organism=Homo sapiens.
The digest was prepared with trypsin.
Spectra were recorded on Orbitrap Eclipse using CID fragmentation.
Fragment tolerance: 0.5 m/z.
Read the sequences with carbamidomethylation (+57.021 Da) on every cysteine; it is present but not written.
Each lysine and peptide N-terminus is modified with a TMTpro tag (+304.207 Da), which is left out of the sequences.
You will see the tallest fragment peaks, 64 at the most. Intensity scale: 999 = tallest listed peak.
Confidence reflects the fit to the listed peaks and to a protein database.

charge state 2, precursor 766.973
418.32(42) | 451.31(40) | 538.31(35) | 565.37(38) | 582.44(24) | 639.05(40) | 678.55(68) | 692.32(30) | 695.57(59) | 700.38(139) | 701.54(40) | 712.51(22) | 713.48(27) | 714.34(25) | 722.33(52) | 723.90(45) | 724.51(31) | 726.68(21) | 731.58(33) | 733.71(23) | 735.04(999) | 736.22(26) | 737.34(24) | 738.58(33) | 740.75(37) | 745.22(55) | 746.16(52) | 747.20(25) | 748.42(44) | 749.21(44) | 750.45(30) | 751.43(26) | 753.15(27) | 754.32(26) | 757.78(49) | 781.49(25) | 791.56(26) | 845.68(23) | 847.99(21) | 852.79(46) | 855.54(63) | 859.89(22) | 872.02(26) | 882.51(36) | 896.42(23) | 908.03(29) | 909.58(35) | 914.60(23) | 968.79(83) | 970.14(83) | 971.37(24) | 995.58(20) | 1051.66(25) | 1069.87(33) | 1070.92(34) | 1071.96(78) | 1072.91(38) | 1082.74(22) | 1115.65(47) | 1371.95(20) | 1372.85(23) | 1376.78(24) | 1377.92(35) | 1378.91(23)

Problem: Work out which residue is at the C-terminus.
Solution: That is lysine (K).

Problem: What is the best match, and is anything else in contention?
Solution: LFIGM[Oxidation]ISK - near certain

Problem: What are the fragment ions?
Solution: {"b(1)": 418.32, "y(1)": 451.31, "y(2)": 538.31, "b(2)": 565.37, "b(3)": 678.55, "y(4)-NH3": 781.49, "y(5)": 855.54, "b(5)": 882.51, "y(6)": 968.79, "b(6)": 995.58, "b(7)": 1082.74, "y(7)": 1115.65}